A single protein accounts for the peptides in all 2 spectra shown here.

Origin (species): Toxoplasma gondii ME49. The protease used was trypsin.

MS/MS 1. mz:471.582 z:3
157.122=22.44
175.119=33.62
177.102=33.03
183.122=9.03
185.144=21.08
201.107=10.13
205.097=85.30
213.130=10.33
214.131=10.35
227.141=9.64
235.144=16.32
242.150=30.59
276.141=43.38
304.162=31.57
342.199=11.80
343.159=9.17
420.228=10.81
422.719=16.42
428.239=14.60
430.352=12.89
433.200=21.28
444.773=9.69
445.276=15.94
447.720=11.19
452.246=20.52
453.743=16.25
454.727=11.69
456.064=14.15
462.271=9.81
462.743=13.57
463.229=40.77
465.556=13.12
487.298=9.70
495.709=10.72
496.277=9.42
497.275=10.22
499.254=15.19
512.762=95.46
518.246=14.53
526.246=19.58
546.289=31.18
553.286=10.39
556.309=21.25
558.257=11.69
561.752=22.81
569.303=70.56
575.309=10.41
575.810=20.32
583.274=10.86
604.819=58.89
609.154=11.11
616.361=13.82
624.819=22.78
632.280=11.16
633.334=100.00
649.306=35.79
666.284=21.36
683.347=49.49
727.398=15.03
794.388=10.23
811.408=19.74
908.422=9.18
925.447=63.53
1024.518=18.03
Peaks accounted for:
633.334,y11^2+
512.762,y8^2+
205.097,b2
569.303,y9^2+
925.447,y7
604.819,y10^2+
683.347,y5
463.229,y7^2+
175.119,y1
177.102,a2
304.162,y2
546.289,y4
242.150,internal-GAL
624.819,y11-17^2+
433.200,y3
811.408,y6
1024.518,y8
908.422,y7-17
Proposed peptides: {"FGALVNQHLEER": "99%"}

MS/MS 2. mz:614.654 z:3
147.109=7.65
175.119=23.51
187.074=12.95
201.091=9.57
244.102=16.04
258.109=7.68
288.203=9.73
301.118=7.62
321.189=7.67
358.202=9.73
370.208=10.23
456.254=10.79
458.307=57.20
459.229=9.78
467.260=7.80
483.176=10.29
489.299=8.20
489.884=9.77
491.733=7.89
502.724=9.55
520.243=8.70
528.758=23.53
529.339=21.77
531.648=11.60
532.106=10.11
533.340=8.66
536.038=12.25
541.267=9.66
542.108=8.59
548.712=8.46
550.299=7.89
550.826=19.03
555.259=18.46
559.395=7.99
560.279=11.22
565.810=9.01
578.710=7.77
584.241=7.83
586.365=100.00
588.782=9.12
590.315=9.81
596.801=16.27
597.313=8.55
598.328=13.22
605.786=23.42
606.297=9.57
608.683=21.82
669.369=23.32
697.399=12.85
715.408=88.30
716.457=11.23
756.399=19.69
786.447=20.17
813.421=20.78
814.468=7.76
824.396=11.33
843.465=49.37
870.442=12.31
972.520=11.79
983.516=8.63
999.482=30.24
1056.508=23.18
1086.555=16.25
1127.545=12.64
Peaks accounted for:
586.365,y6
715.408,y7
458.307,y4
843.465,y9
999.482,b11
528.758,b12^2+
175.119,y1
669.369,b7
1056.508,b12
529.339,y5
813.421,b9
786.447,y8
756.399,b8
1086.555,y12
598.328,b6
697.399,y7-18
1127.545,b13
870.442,b10
972.520,y10
288.203,y2
520.243,b12-17^2+
491.733,b11-17^2+
467.260,b5-17
258.109,internal-EGA
Proposed peptides: {"KLGANNASGGEGAEGAGLLR": "99%"}

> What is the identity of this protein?
Uncharacterized protein (TGME49_313270, S8G2W7).